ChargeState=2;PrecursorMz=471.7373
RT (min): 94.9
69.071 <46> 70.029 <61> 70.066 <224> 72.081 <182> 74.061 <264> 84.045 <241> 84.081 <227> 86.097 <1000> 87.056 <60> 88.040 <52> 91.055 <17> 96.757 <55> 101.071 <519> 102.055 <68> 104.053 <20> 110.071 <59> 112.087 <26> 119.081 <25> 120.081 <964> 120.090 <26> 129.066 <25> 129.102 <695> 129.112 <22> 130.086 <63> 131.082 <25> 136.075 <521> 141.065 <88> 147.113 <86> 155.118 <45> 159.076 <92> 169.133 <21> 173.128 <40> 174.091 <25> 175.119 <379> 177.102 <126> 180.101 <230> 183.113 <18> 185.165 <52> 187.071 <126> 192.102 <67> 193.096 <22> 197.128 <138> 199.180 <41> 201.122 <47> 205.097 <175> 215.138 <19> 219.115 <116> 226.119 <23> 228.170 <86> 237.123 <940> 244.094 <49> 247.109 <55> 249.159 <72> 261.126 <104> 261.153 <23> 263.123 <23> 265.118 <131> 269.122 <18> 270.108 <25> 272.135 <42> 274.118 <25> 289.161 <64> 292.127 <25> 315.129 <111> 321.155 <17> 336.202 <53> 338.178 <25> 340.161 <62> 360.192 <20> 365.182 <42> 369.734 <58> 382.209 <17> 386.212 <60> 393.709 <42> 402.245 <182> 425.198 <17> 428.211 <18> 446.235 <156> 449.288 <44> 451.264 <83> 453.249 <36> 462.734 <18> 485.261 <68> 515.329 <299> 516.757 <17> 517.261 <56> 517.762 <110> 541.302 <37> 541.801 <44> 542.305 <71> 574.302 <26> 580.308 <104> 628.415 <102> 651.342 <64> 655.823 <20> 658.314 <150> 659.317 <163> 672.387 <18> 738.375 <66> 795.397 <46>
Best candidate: FGSAEIYR (prob. 0.99)
Modified residues: none | Molecular formula: C43H63N11O13 | Intensity explained: 34% | Bond coverage: 7 of 7 | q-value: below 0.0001 | Protein match: Acetoacetyl-CoA synthetase (TRIADDRAFT_26822, B3RZ05) | Order taken from the database: none
Peak assignments:
86.097,Imm-L/I
120.081,Imm-F
136.075,Imm-Y
175.119,y1
84.045,Imm-E-H2O
205.097,b2
177.102,a2
580.308,y4
451.264,y3
102.055,Imm-E
738.375,y6
651.342,y5
795.397,y7
112.087,Imm-R-NH3
338.178,y2
274.118,b3-H2O
292.127,b3
129.112,Imm-R
462.734,precursor-H2O^2
321.155,y2-NH3
Probably mixed in: ADQILINR, 2+, precursor 471.77. Ions: b2 187.071, y2 289.161, b3 315.129, y3 402.245, b4 428.211, y4 515.329, y5 628.415

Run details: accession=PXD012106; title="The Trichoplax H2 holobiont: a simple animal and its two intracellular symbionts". The sample was sourced from Trichoplax sp. H2. Conditions of this sample: material: whole animals. Protease used: trypsin. Setup: Q Exactive, HCD.